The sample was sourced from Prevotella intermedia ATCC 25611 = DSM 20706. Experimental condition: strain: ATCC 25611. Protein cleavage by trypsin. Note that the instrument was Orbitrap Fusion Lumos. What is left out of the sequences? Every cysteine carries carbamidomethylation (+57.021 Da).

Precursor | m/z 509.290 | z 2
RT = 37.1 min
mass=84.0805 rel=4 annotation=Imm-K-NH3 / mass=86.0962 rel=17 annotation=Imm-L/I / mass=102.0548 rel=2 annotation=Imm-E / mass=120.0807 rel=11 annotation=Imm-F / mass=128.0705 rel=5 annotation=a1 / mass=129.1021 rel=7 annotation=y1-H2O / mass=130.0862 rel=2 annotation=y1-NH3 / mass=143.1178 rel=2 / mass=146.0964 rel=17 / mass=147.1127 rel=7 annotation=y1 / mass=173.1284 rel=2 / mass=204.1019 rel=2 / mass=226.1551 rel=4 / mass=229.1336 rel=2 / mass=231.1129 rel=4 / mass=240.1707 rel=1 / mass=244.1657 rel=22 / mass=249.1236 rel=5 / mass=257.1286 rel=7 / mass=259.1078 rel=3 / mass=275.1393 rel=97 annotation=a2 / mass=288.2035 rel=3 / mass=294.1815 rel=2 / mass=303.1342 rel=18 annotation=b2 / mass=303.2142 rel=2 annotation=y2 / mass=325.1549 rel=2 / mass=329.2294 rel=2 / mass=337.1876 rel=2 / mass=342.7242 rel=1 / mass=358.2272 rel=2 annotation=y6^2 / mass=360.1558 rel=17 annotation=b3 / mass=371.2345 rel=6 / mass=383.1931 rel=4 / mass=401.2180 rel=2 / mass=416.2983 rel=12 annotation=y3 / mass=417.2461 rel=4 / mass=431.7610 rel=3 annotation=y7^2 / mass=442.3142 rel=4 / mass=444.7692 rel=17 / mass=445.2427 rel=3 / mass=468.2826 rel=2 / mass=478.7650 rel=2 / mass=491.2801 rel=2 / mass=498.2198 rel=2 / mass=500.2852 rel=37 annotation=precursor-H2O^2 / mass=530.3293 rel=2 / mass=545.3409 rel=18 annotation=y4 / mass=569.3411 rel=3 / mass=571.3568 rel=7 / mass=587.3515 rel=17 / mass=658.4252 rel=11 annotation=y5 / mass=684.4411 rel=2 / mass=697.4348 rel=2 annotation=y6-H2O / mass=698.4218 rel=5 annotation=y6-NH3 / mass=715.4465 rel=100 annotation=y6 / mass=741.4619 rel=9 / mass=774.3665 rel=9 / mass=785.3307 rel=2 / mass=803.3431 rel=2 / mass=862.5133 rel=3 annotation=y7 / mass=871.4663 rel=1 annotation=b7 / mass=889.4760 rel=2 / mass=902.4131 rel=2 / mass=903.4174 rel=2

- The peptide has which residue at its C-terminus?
  Lysine, K.

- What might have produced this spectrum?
  [Delta:H(2)C(2)]-EFGLELRK 90%

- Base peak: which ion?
  The peak at m/z 715.4465 is y6: the last 6 residues (GLELRK), charge 1+.